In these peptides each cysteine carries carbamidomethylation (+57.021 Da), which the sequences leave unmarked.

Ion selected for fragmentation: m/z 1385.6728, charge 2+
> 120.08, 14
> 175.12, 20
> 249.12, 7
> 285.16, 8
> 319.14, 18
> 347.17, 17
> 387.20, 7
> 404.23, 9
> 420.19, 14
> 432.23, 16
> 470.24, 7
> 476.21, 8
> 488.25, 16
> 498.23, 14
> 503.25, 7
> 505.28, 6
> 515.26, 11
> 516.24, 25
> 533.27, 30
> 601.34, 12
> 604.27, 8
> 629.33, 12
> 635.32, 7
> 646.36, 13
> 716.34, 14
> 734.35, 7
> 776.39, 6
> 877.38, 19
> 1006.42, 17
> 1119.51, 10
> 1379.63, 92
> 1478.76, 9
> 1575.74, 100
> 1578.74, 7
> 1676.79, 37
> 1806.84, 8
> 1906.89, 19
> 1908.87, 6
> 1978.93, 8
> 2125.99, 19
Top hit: ITFGNIFATETPVPYIECIQEGDR
Certainty: confident
Elemental formula: C124H188N30O40S
Precursor mass error: -0.3 ppm
Intensity explained: 77%
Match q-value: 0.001
Marked peaks: 120.08 (imm. F); 175.12 (y1); 249.12 (int(TF)); 285.16 (int(GNI)); 319.14 (int(FGN)); 347.17 (y3); 420.19 (int(TFGN)); 432.23 (int(FGNI)); 476.21 (y4); 505.28 (a5); 515.26 (b5-H2O); 516.24 (b5-NH3); 533.27 (b5); 604.27 (y5); 629.33 (b6-NH3); 646.36 (b6); 776.39 (b7-NH3); 877.38 (y7); 1006.42 (y8); 1119.51 (y9); 1379.63 (y11); 1575.74 (y13); 1676.79 (y14); 1906.89 (y16)

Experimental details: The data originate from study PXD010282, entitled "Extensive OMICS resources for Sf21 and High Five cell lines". The study covers Spodoptera frugiperda and Trichoplusia ni. Sample conditions: strain: Sf21; material: cells; extract: tryptic peptides, high pH reversed-phase prefractionated; method: MaxQuant Andromeda peak list, HCD FTMS. Proteins were subjected to digestion with trypsin. These are deconvoluted peaks, so an ion of higher charge, the precursor included, can appear at its 1+ m/z.